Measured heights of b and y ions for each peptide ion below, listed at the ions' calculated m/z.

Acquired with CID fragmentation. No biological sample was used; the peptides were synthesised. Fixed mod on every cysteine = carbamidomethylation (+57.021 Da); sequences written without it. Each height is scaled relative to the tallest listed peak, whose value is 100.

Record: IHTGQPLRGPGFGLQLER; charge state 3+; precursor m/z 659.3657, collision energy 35
863.473,100 <y16²⁺>
812.950,48 <y15²⁺>
720.410,17 <y13²⁺>
251.150,14 <b2>
631.344,4 <b12²⁺>
901.489,4 <b17²⁺>
537.278,3 <b5>
537.291,3 <y10²⁺>
784.439,3 <y14²⁺>
352.198,2 <b3>
545.304,2 <y4>
715.410,2 <y6>
1073.574,1 <y10>
862.478,1 <y7>
634.331,1 <b6>
836.968,1 <b16²⁺>
903.516,1 <b8>
529.299,1 <b10²⁺>
919.500,1 <y8>
960.537,1 <b9>
508.780,1 <y9²⁺>
1016.552,1 <y9>
452.262,1 <b8²⁺>
716.396,1 <b14²⁺>
431.743,1 <y7²⁺>
747.415,1 <b7>
417.246,1 <y3>
780.426,1 <b15²⁺>
932.003,1 <y17²⁺>
480.772,1 <b9²⁺>
273.156,1 <y4²⁺>
460.253,1 <y8²⁺>
409.219,1 <b4>
374.211,1 <b7²⁺>
1057.590,1 <b10>
205.113,1 <b4²⁺>
269.143,1 <b5²⁺>
671.883,1 <y12²⁺>
358.208,1 <y6²⁺>
1114.612,1 <b11>
1318.702,1 <b13>
304.162,1 <y2>

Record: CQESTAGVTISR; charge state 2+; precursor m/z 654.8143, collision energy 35
476.283,100 <y4>
632.373,89 <y6>
1020.532,56 <y10>
891.489,52 <y9>
703.410,39 <y7>
804.457,30 <y8>
418.139,28 <b3>
833.346,24 <b8>
934.393,23 <b9>
289.096,21 <b2>
575.351,20 <y5>
262.151,14 <y2>
677.256,11 <b6>
375.235,11 <y3>
505.171,9 <b4>
606.219,9 <b5>
1047.478,6 <b10>
1134.510,4 <b11>
352.208,2 <y7²⁺>
734.277,2 <b7>
446.248,1 <y9²⁺>
1148.591,1 <y11>

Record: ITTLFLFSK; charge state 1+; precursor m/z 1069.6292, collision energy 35
641.366,100 <y5>
494.297,95 <y4>
855.497,71 <y7>
576.339,59 <b5>
381.213,53 <y3>
754.450,48 <y6>
836.492,41 <b7>
689.423,38 <b6>
923.524,15 <b8>
956.545,14 <y8>
429.271,14 <b4>
316.187,5 <b3>

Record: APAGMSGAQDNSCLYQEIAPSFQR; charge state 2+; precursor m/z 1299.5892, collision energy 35
634.331,100 <y5>
705.368,73 <y6>
1964.848,46 <b19>
1075.553,33 <y9>
1893.811,32 <b18>
1238.616,30 <y10>
947.495,27 <y8>
1712.806,25 <y14>
818.452,24 <y7>
1598.763,16 <y13>
886.372,15 <b10>
1827.833,15 <y15>
1351.700,13 <y11>
1511.731,12 <y12>
1780.727,11 <b17>
1523.625,10 <b15>
1651.684,10 <b16>
1955.892,9 <y16>
1360.562,8 <b14>
1180.026,7 <y21²⁺>
1264.071,5 <y23²⁺>
771.345,5 <b9>
1000.415,4 <b11>
1247.478,4 <b13>
1215.544,3 <y22²⁺>
1085.995,3 <y19²⁺>
537.278,2 <y4>
1087.447,2 <b12>
643.287,2 <b8>
572.250,2 <b7>
428.196,1 <b5>
450.246,1 <y3>
1151.515,1 <y20²⁺>
515.228,1 <b6>
1042.479,1 <y18²⁺>
978.449,1 <y16²⁺>
856.907,1 <y14²⁺>
756.369,1 <y12²⁺>

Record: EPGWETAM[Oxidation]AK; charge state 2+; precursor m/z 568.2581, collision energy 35
666.313,100 <y6>
537.270,65 <y5>
436.222,22 <y4>
455.210,20 <y8²⁺>
365.185,12 <y3>
909.413,7 <y8>
218.150,6 <y2>
426.700,2 <y7²⁺>
470.203,1 <b4>
227.103,1 <b2>
503.737,1 <y9²⁺>
852.392,1 <y7>
989.403,1 <b9>
700.294,1 <b6>
599.246,1 <b5>
771.331,1 <b7>
1006.466,1 <y9>
918.366,1 <b8>
333.660,1 <y6²⁺>
284.124,1 <b3>
269.139,1 <y5²⁺>

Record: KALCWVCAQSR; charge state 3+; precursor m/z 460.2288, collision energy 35
621.277,100 <y5>
379.705,55 <b6²⁺>
625.792,45 <y10²⁺>
311.142,36 <y5²⁺>
175.119,30 <y1>
659.333,23 <b5>
758.402,21 <b6>
390.210,17 <y3>
473.254,13 <b4>
533.732,11 <y8²⁺>
720.346,10 <y6>
360.677,10 <y6²⁺>
559.268,9 <b9²⁺>
495.238,8 <b8²⁺>
262.151,8 <y2>
330.170,8 <b5²⁺>
231.127,8 <y4²⁺>
602.784,5 <b10²⁺>
313.223,3 <b3>
590.273,3 <y9²⁺>
200.139,2 <b2>
157.115,1 <b3²⁺>
918.432,1 <b7>
461.247,1 <y4>
237.131,1 <b4²⁺>
989.470,1 <b8>